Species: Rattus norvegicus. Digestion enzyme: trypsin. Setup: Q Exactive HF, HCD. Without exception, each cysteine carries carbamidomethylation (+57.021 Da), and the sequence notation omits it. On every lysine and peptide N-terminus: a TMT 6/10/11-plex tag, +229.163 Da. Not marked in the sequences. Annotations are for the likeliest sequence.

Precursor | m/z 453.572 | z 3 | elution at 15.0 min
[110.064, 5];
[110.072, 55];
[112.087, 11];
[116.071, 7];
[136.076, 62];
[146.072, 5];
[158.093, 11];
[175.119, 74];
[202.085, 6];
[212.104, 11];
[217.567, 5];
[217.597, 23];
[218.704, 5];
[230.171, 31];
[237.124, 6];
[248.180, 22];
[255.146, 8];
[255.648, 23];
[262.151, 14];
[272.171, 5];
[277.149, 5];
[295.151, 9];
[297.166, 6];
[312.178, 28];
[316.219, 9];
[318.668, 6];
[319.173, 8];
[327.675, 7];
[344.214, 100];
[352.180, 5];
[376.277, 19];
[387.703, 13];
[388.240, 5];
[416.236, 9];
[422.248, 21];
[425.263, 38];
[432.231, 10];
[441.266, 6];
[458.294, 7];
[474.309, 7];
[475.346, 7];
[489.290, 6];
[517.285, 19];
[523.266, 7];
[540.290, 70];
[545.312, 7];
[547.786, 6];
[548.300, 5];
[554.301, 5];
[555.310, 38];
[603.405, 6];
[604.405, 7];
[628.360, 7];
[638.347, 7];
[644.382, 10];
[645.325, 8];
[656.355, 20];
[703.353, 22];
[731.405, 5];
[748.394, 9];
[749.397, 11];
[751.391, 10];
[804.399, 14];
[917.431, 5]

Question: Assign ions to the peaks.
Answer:
- imm. H, 110.072
- imm. R-NH3, 112.087
- imm. Y, 136.076
- y1-NH3, 158.093
- y1, 175.119
- internal-PN, 212.104
- whole tag, 230.171
- y2-NH3, 295.151
- y2, 312.178
- a1, 316.219
- b1, 344.214
- y5(2+), 352.180
- y3, 425.263
- b2, 441.266
- y4-NH3, 523.266
- y4, 540.290
- b3, 555.310
- a4, 628.360
- b4-H2O, 638.347
- b4, 656.355
- y5, 703.353
- y6, 804.399

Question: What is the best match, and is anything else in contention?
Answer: NPNTYDIHR
Reliability: 0.99